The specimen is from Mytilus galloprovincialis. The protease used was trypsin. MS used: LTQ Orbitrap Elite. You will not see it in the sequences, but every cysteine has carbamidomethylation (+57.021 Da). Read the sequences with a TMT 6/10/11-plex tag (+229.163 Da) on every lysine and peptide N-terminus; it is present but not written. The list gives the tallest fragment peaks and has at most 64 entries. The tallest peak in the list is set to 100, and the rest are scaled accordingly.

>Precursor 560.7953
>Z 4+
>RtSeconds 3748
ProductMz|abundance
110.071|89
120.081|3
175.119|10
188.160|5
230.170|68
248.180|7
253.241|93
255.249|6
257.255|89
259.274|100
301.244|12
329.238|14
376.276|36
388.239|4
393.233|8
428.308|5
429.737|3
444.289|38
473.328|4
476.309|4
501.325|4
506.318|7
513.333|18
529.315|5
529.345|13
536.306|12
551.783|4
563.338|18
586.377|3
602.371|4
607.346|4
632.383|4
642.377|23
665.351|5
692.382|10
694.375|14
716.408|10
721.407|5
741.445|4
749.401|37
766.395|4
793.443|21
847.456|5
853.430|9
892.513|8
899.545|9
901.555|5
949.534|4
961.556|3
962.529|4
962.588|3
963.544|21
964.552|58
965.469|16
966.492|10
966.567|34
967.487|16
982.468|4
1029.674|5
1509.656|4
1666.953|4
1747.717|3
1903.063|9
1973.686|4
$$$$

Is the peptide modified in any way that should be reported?
Negative.

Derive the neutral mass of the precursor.
Taking the proton mass 1.00728 off the m/z and then multiplying by 4 gives 2239.152 Da.

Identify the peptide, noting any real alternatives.
YLEGGHASGFNHVEHK 98%

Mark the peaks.
376.276 y(1), 513.333 y(2), 642.377 y(3), 741.445 y(4), 393.233 b(1), 506.318 b(2), 692.382 b(4), 749.401 b(5), 721.407 a(5), 110.071 immonium H, 120.081 immonium F, 230.170 tag ion

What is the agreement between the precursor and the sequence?
Theoretical m/z 560.7958; mass error -0.8 ppm.